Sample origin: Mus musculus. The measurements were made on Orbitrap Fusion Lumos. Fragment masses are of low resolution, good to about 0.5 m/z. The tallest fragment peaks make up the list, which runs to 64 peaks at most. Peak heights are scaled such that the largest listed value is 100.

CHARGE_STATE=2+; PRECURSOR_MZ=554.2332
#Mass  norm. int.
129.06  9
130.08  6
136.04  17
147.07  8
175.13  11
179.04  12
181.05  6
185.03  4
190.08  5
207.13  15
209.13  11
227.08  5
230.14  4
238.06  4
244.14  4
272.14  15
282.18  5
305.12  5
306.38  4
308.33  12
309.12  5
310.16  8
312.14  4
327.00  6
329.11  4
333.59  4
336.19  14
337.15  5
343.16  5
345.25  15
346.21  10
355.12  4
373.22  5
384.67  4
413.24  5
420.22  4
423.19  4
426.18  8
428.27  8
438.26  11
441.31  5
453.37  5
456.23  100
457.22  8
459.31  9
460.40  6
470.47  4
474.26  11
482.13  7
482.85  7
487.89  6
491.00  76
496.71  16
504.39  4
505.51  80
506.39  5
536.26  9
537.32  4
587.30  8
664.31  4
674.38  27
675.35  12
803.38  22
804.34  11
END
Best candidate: S(ph)HESQLGNR
P(correct): 98%
Modifications: phosphorylation on S1; Molecular formula: C40H67N16O19P; Explained intensity: 35%; Bonds covered: 6 of 8; Protein: Kinase suppressor of Ras 1 (Ksr1, Q61097); Residues: 297-305; Organism: Mus musculus; Neutral mass: 1106.452 Da
Ions assigned: y1 175.13, b2-H3PO4 207.13, y4++ 230.14, y2-NH3 272.14, b2 305.12, b3-H3PO4 336.19, y3 346.21, b4-H3PO4 423.19, y4-H2O 441.31, y4 459.31, prec-H3PO4++ 505.51, y5 587.30, b6-H3PO4 664.31, y6 674.38, y6 M+1 675.35, y7 803.38, y7 M+1 804.34